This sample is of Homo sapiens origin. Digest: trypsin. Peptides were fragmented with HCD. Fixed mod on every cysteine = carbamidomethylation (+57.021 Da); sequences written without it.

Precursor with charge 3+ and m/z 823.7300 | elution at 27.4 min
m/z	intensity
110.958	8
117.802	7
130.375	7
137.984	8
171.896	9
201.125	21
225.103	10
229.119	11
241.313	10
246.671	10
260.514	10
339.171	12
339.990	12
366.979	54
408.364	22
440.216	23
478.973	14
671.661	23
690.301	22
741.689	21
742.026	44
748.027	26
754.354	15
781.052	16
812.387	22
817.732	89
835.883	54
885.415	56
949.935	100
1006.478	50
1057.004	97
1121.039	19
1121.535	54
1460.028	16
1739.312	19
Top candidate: EVQTIEVYKHEECSRPHN(+0.98)GR
Probability: 90%
Mods: deamidation on N18 | Precursor mass error: +7.2 ppm | Matched intensity: 57% | From protein: THO complex subunit 6 (THOC6, Q86W42) | Taxon: Homo sapiens | Measured neutral mass: 2468.168 Da
Fragment ions: 201.125 a(2) | 229.119 b(2) | 339.171 b(3)-H2O | 440.216 b(4)-H2O | 690.301 y(11)(2+) | 754.354 y(12)(2+) | 817.732 p-H2O(3+) | 835.883 y(13)(2+) | 885.415 y(14)(2+) | 949.935 y(15)(2+) | 1006.478 y(16)(2+) | 1057.004 y(17)(2+) | 1121.039 y(18)(2+)